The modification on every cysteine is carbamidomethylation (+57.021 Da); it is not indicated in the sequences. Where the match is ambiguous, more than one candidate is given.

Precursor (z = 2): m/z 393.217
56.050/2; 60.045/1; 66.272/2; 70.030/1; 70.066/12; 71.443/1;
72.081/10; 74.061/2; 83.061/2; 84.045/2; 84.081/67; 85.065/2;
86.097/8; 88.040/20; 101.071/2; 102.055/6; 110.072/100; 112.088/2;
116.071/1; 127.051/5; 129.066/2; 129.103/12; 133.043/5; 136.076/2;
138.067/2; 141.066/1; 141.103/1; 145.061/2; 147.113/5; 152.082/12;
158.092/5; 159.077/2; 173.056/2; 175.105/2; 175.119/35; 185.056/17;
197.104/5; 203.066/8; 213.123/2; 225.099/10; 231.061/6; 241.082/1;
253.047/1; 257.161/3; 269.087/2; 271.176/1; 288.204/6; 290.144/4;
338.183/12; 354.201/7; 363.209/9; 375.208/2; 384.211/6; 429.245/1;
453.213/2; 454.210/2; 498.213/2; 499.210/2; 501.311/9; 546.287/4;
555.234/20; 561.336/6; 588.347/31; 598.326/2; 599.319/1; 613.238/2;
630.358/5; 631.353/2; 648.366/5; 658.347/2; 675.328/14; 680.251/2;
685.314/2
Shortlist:
  HSSSLVR, 0.50
  HSIATTR, 0.10
Precursor neutral mass: 784.419 Da
Fragment matches (first sequence): 60.045 is immonium S, 72.081 is immonium V, 86.097 is immonium L/I, 110.072 is immonium H, 112.088 is immonium R-17, 158.092 is y1-17, 175.119 is y1, 197.104 is a2, 225.099 is b2, 257.161 is y2-17, 384.211 is p-18^2+, 561.336 is y5, 630.358 is y6-18, 631.353 is y6-17, 648.366 is y6

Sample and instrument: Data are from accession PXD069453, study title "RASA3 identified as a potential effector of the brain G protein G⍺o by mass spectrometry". Sample from Mus musculus. Experimental condition: material: whole brain lysate immunoprecipitate; treatment: control IgG IP; extract: gel plug in-gel tryptic digest. Proteins were digested with trypsin. Spectrometer: Q Exactive Plus.